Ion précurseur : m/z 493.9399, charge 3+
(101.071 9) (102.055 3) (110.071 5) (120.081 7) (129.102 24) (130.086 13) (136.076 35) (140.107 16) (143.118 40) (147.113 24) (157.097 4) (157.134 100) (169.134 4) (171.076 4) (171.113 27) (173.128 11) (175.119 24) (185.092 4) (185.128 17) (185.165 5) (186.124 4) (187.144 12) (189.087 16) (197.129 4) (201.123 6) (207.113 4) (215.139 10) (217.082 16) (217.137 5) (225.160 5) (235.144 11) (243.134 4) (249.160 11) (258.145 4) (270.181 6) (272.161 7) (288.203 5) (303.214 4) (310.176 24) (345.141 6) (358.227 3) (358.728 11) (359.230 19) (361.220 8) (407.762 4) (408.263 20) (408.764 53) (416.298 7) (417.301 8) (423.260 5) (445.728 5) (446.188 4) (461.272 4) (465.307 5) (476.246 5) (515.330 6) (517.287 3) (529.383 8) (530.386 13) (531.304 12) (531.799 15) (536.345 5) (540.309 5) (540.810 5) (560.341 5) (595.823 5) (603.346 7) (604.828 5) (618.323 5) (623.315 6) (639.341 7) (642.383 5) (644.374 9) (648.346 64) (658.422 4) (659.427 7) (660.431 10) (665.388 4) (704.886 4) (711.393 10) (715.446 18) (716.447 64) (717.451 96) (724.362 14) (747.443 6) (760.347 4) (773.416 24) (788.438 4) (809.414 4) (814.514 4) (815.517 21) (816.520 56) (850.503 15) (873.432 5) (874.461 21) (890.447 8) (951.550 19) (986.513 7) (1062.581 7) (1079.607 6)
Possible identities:
* AISEQTGKELLYK 99%
Elemental formula: C66H110N16O22; Theoretical neutral mass: 1478.7981 Da; Error: -0.1 ppm; Share of listed intensity explained: 34%; Cleavages seen: 11 of 12; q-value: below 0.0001; Organism: Homo sapiens; Measured neutral mass: 1478.798 Da; Residues whose order the peaks leave open: G7-K8
Assigned peaks: 157.134: a2, 648.346: y11++, 136.076: imm. Y, 147.113: y1, 129.102: y1-H2O, 310.176: y2, 951.550: y8, 185.128: b2, 531.799: y9-NH3++, 850.503: y7, 130.086: y1-NH3, 531.304: y9-H2O++, 101.071: imm. Q, 272.161: b3, 1062.581: y9-NH3, 639.341: y11-H2O++, 345.141: internal SEQ, 1079.607: y9, 423.260: y3, 540.810: y9++ 13C, 540.309: y9++, 604.828: y10++, 536.345: y4, 595.823: y10-H2O++, 665.388: y5, 704.886: y12++, 446.188: internal SEQT, 102.055: imm. E
Further peaks fit a co-eluting peptide: GLVGEIIKR, charge 2, m/z 492.81; its peaks: 171.113: b2, 175.119: y1, 270.181: b3, 303.214: y2, 416.298: y3, 529.383: y4, 658.422: y5, 715.446: y6, 814.514: y7

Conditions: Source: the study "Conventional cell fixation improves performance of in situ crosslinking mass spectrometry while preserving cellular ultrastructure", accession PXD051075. The study's record names Escherichia coli and Homo sapiens. The sample: strain: A549; material: cells; treatment: 4% formaldehyde fixation; dose: 1 mM labeling reagent; time: 30 min labeling; medium: Ham's F-12K with 10% FBS. Digested with trypsin. Instrument: Orbitrap Eclipse (fragmentation by HCD).